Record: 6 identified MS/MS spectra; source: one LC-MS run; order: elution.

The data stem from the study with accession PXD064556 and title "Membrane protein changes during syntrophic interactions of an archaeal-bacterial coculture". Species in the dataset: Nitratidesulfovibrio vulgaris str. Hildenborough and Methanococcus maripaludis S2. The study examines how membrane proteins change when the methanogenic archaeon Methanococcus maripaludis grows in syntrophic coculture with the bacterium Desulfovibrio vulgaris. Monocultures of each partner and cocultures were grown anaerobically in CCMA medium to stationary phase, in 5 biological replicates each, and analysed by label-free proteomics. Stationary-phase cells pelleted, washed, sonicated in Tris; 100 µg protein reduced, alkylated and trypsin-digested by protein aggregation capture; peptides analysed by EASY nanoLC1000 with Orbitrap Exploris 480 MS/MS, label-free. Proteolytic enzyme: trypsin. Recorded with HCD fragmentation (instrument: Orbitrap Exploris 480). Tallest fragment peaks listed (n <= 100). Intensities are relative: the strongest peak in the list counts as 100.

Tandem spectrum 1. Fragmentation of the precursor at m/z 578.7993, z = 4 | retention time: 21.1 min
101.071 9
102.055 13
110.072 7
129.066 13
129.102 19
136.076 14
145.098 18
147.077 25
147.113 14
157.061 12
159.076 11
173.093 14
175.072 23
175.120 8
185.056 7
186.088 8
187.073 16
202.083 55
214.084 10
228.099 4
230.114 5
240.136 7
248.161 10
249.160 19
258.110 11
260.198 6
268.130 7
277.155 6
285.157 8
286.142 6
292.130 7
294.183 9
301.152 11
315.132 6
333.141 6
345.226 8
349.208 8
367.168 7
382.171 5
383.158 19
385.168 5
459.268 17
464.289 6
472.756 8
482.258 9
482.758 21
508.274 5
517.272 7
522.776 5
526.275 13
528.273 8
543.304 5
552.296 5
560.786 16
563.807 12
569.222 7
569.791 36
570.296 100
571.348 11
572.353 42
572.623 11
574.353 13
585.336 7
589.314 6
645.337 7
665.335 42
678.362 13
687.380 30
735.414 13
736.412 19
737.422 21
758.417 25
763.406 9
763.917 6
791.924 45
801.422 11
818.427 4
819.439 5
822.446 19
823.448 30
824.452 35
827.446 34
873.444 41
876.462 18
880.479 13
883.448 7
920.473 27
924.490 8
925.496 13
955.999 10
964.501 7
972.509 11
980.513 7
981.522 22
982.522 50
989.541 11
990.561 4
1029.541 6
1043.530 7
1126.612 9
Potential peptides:
- SNVTAGEAGGITQHIGAYHVTTK, probability 99%
Peak labels:
147.113	y1
248.161	y2
349.208	y3
585.336	y5
819.439	y7
876.462	y8
989.541	y9
1126.612	y10
563.807	y10²⁺
678.362	y12²⁺
763.406	y14²⁺
791.924	y15²⁺
827.446	y16²⁺
920.473	y18²⁺
955.999	y19²⁺
202.083	b2
301.152	b3
129.102	y1-H2O
801.422	y7-H2O
972.509	y9-NH3
818.427	y16-H2O²⁺
883.448	y17-NH3²⁺
185.056	b2-NH3
385.168	b4-NH3
186.088	AGG internal
230.114	TAG internal
258.110	AGE internal
292.130	GAY internal
315.132	GEAG internal
101.071	imm Q
102.055	imm E
110.072	imm H
136.076	imm Y

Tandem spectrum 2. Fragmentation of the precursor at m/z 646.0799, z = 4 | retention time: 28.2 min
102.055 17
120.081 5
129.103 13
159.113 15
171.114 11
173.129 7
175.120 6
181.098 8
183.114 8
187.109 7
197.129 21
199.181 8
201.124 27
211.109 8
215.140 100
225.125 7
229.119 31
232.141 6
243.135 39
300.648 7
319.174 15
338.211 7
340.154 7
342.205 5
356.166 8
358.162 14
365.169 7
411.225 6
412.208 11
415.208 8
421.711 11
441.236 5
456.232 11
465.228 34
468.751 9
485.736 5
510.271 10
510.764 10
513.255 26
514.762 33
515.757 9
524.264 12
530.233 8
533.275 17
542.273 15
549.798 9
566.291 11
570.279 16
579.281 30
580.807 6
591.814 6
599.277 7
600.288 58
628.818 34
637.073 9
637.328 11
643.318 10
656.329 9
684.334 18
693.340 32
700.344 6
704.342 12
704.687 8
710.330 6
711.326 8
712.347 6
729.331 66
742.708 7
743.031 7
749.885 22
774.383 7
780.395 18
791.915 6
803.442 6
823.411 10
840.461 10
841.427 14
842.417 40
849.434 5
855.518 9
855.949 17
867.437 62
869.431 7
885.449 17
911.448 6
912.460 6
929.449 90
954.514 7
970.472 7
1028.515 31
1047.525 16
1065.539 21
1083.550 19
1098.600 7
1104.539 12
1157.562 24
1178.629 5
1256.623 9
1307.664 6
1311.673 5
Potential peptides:
- EILDSRGNPTIEVEVSLESGHSGR, probability 99%
Peak labels:
175.120	y1
232.141	y2
319.174	y3
456.232	y4
513.255	y5
600.288	y6
300.648	y6²⁺
729.331	y7
365.169	y7²⁺
842.417	y8
421.711	y8²⁺
929.449	y9
465.228	y9²⁺
1028.515	y10
514.762	y10²⁺
1157.562	y11
579.281	y11²⁺
1256.623	y12
628.818	y12²⁺
693.340	y13²⁺
749.885	y14²⁺
566.291	y16³⁺
780.395	y22³⁺
243.135	b2
885.449	b8
1083.550	b10
542.273	b10²⁺
711.326	y7-H2O
356.166	y7-H2O²⁺
570.279	y11-H2O²⁺
684.334	y13-H2O²⁺
1047.525	y20-NH3²⁺
1104.539	y21-H2O²⁺
225.125	b2-H2O
338.211	b3-H2O
867.437	b8-H2O
1065.539	b10-H2O
533.275	b10-H2O²⁺
1178.629	b11-H2O
1307.664	b12-H2O
102.055	a1
215.140	a2
159.113	VS-CO internal
173.129	SL-CO internal
183.114	SL-H2O internal
187.109	VS internal
201.124	SL internal
229.119	LD internal
340.154	EVE-H2O internal
342.205	ILD internal
358.162	EVE internal
415.208	SRGN internal
441.236	PTIE internal

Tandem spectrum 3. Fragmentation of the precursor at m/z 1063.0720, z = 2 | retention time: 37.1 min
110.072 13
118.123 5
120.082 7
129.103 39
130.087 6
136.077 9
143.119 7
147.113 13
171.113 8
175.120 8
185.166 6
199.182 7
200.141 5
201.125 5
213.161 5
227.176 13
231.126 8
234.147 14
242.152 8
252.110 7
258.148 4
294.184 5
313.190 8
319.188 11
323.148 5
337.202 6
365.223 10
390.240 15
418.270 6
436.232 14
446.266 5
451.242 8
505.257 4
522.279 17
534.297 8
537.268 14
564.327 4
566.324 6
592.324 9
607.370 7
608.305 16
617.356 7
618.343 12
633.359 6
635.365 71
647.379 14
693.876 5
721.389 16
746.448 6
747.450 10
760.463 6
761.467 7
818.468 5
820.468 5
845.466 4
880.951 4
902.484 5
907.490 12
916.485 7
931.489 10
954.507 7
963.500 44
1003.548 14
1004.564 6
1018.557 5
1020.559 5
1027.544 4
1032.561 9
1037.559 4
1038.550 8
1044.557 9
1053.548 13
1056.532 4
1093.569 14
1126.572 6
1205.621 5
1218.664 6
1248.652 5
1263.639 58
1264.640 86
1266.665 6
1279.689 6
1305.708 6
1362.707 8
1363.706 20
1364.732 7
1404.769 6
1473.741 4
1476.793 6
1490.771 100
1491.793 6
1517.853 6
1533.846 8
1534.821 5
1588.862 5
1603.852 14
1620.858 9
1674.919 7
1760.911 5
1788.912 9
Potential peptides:
- AKHNALPNSVWSVLAGDAFK, probability 99%
Peak labels:
147.113	y1
294.184	y2
365.223	y3
537.268	y5
608.305	y6
721.389	y7
907.490	y9
1093.569	y10
1490.771	y14
1603.852	y15
963.500	y18²⁺
1027.544	y19²⁺
200.141	b2
337.202	b3
451.242	b4
522.279	b5
635.365	b6
1032.561	b10
1588.862	b15
1760.911	b17
880.951	b17²⁺
916.485	b18²⁺
129.103	y1-H2O
130.087	y1-NH3
1473.741	y14-NH3
319.188	b3-H2O
505.257	b5-NH3
617.356	b6-H2O
618.343	b6-NH3
693.876	b13-H2O²⁺
607.370	a6
1004.564	a10
185.166	VL-CO internal
213.161	VL internal
242.152	LAG internal
252.110	HN internal
323.148	HNA internal
436.232	HNAL internal
110.072	imm H
120.082	imm F

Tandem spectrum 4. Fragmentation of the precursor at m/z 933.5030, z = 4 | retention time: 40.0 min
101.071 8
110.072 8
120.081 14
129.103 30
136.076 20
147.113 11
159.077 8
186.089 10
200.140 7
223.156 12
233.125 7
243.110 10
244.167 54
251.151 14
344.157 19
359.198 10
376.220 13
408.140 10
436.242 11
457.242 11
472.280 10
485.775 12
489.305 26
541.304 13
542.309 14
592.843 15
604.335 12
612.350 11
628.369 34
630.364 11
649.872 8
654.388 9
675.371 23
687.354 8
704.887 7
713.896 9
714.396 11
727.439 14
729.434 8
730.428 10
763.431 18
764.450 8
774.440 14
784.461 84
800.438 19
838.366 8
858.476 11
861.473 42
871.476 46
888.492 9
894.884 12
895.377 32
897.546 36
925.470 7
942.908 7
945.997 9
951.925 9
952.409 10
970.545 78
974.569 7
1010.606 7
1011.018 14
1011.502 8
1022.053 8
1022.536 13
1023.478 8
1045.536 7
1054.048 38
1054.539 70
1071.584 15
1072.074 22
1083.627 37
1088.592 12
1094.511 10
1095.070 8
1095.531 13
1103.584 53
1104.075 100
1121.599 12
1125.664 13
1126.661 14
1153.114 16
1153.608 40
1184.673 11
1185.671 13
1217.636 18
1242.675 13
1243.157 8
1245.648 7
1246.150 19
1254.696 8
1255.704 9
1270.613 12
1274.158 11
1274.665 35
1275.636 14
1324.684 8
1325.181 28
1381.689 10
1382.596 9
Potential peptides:
- KAMLQDIAVLTGGQVVSEDM[Oxidation]GIKLENISVADLGTAK, probability 99%
Peak labels:
147.113	y1
376.220	y4
489.305	y5
604.335	y6
675.371	y7
774.440	y8
861.473	y9
974.569	y10
1088.592	y11
1217.636	y12
888.492	y17²⁺
945.997	y18²⁺
1054.048	y20²⁺
1103.584	y21²⁺
1153.114	y22²⁺
1245.648	y24²⁺
1274.158	y25²⁺
1324.684	y26²⁺
200.140	b2
687.354	b6
800.438	b7
871.476	b8
436.242	b8²⁺
970.545	b9
485.775	b9²⁺
1083.627	b10
1184.673	b11
592.843	b11²⁺
649.872	b13²⁺
713.896	b14²⁺
763.431	b15²⁺
129.103	y1-H2O
359.198	y4-NH3
472.280	y5-NH3
1071.584	y11-NH3
1045.536	y20-NH3²⁺
1095.070	y21-NH3²⁺
612.350	b12-H2O²⁺
704.887	b14-H2O²⁺
243.110	GGQ internal
344.157	TGGQ internal
101.071	imm Q
714.396	b14²⁺ M+1
1153.608	y22²⁺ M+1
1185.671	b11 M+1
1246.150	y24²⁺ M+1
Looks chimeric with: EGKDGFGFNAATGEYEDLIGVGVIDPK (3+), giving y2 244.167, y6 628.369, y7 727.439, y8 784.461, y9 897.546, y11 1125.664, y12 1254.696

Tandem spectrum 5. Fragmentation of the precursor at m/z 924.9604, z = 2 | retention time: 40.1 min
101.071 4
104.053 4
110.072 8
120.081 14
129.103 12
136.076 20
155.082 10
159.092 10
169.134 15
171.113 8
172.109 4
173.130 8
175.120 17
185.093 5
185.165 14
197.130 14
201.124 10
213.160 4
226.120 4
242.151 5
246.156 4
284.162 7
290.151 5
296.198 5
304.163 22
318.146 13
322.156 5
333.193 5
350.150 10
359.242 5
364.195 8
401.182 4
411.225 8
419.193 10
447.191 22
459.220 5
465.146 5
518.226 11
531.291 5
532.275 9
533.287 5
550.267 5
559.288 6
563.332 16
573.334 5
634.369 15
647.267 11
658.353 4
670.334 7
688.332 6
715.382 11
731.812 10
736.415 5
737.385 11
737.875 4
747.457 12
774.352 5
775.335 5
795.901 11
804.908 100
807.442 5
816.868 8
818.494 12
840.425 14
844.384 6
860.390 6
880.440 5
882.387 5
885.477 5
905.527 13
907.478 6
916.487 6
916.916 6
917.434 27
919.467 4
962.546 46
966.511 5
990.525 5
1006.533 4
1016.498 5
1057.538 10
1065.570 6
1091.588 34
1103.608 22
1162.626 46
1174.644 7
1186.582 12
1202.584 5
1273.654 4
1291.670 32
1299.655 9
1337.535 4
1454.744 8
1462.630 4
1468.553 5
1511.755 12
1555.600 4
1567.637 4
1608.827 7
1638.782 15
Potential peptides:
- TVYWIEGDGIGPEVWK, probability 90%
Peak labels:
333.193	y2
658.353	y5
715.382	y6
885.477	y8
1057.538	y10
1186.582	y11
1299.655	y12
201.124	b2
550.267	b4
129.103	y1-H2O
173.130	a2
136.076	imm Y
159.092	imm W
Looks chimeric with: LGAPGYEAEGSALAGFLAR (2+), giving b2 171.113, y1 175.120, b3 242.151, y2 246.156, y3 359.242, b6 559.288, y5 563.332, y6 634.369, b7 688.332, y7 747.457, y8 818.494, y9 905.527, y10 962.546, y11 1091.588, y12 1162.626, y13 1291.670, y15 1511.755

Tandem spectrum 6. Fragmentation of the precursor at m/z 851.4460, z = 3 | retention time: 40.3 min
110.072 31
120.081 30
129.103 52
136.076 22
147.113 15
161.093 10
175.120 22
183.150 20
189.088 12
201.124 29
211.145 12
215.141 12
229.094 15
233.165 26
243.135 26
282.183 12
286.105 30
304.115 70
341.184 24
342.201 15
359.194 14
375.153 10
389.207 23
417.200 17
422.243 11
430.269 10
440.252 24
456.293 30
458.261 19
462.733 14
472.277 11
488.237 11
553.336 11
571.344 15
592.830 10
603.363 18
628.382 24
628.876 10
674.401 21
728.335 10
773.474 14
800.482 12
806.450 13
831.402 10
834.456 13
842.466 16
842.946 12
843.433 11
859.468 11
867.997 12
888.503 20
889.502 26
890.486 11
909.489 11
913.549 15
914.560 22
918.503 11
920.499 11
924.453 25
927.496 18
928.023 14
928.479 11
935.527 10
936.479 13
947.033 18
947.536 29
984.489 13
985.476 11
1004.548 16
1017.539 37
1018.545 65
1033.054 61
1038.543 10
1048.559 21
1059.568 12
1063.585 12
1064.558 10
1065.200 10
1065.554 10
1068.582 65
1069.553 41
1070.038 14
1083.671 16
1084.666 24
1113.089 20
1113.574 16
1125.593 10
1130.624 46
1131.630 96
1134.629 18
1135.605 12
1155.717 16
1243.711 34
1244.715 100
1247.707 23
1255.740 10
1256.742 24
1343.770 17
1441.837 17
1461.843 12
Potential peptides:
- TSDIAGDGTTTATILAQAIYREGVK, probability 99%
Peak labels:
147.113	y1
935.527	y8
1063.585	y9
1134.629	y10
1247.707	y11
1461.843	y13
867.997	y16²⁺
918.503	y17²⁺
947.033	y18²⁺
1004.548	y19²⁺
1033.054	y20²⁺
1068.582	y21²⁺
189.088	b2
304.115	b3
417.200	b4
488.237	b5
129.103	y1-H2O
1343.770	y12-NH3
859.468	y16-NH3²⁺
1059.568	y21-H2O²⁺
286.105	b3-H2O
161.093	a2
389.207	a4
375.153	DGTT internal
136.076	imm Y
947.536	y18²⁺ M+1
Looks chimeric with: VGTTVIIEDVAFPIAR (2+), giving y1 175.120, b4 359.194, y4 456.293, b5 458.261, b6 571.344, y5 603.363, y6 674.401, y7 773.474, y9 1017.539, y10 1130.624, y11 1243.711